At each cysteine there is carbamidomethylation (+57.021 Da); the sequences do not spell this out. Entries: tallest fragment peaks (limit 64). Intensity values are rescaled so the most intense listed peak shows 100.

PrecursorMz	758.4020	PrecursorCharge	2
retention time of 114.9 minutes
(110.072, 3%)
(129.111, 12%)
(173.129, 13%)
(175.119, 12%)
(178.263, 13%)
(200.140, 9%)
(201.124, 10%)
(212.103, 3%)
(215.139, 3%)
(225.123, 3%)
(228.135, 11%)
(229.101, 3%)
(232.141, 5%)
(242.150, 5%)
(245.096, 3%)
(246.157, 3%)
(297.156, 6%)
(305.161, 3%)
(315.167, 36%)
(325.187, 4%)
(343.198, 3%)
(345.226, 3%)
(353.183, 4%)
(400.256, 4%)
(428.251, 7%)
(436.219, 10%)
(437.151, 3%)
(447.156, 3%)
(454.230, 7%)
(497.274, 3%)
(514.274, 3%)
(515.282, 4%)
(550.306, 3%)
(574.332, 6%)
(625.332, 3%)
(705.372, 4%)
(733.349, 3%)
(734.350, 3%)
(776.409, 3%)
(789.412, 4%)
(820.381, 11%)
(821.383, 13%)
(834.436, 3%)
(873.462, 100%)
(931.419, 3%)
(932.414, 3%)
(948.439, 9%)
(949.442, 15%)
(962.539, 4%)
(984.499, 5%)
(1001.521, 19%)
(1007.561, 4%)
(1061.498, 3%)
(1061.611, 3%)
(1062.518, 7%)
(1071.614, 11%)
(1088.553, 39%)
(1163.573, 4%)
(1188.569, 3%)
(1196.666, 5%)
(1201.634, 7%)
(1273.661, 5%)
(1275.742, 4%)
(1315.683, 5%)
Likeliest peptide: SINLSQPAMSAAVAR (confidence 0.85)
Calculated mass: 1514.7875 Da
Intensity explained: 60%
Bonds covered: 11 of 14
Measured neutral mass: 1514.789 Da
Order not shown by the fragments: S1-I2, S10-A12
Interpreted peaks: 873.462 (y9); 1088.553 (y11); 315.167 (b3); 1001.521 (y10); 173.129 (a2); 175.119 (y1); 228.135 (internal-IN); 201.124 (b2); 200.140 (internal-IN-CO); 428.251 (b4); 1201.634 (y12); 297.156 (b3-H2O); 574.332 (y6); 242.150 (internal-AAV); 1315.683 (y13); 984.499 (y10-NH3); 515.282 (b5); 400.256 (a4); 705.372 (y7); 625.332 (b6-H2O); 246.157 (y2); 497.274 (b5-H2O); 345.226 (y3); 776.409 (y8)

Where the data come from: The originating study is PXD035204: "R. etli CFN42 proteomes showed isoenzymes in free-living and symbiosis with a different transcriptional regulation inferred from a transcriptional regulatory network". organism=Rhizobium etli CFN 42. Sample details: strain: CFN42; material: free-living cells; setting: free-living culture; time: 6 h growth; medium: minimal medium with ammonium chloride and succinate. Protease used: trypsin. These are HCD spectra acquired on LTQ.